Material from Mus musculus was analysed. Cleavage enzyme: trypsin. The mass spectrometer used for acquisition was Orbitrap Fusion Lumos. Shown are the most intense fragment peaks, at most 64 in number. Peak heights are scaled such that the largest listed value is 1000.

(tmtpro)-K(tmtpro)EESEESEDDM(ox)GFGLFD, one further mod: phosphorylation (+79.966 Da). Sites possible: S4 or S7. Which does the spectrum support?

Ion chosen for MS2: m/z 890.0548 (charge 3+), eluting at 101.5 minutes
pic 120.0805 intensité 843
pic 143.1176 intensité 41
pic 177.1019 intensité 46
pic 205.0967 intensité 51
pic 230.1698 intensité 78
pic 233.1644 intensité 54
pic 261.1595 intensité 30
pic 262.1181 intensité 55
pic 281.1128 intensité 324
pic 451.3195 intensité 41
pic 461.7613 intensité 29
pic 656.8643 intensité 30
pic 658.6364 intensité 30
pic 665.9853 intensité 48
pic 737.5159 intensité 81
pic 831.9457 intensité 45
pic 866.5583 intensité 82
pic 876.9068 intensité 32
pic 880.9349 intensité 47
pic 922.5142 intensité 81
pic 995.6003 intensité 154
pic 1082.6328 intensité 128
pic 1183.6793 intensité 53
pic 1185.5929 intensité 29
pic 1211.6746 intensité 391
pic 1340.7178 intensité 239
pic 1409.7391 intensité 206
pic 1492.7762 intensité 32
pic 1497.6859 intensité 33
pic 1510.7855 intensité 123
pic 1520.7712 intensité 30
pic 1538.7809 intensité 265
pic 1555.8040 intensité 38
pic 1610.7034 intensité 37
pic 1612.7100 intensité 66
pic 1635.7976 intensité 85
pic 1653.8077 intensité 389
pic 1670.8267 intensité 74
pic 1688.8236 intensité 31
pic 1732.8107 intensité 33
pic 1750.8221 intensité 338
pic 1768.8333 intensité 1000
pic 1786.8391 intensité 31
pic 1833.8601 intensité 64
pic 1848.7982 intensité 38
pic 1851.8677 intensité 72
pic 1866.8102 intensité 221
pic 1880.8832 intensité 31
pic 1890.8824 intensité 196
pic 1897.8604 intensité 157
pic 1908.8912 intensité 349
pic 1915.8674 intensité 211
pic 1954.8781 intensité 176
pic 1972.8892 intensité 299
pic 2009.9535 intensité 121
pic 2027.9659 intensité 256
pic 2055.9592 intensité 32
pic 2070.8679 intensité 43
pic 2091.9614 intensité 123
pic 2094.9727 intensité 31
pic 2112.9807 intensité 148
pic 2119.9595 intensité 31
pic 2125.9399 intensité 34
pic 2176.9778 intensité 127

The peptide is (tmtpro)-K(tmtpro)EESEES(ph)EDDM(ox)GFGLFD; the site is S7. The observation of b4 at 1082.6328, b5 at 1211.6746 and b6 at 1340.7178 is consistent with S7 and inconsistent with S4.

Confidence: very strong, 99%
Fragment annotation:
120.0805 → F immonium
177.1019 → internal GF-28
205.0967 → internal GF
233.1644 → internal LF-28
261.1595 → internal LF
262.1181 → internal GFG
281.1128 → y2
737.5159 → b1
866.5583 → b2
995.6003 → b3
1082.6328 → b4
1183.6793 → a5
1211.6746 → b5
1340.7178 → b6
1409.7391 → b7-98
1538.7809 → b8-98
1653.8077 → b9-98
1768.8333 → b10-98
1848.7982 → b10-18
1866.8102 → b10
1915.8674 → b11-98
1972.8892 → b12-98
2070.8679 → b12
2119.9595 → b13-98
2176.9778 → b14-98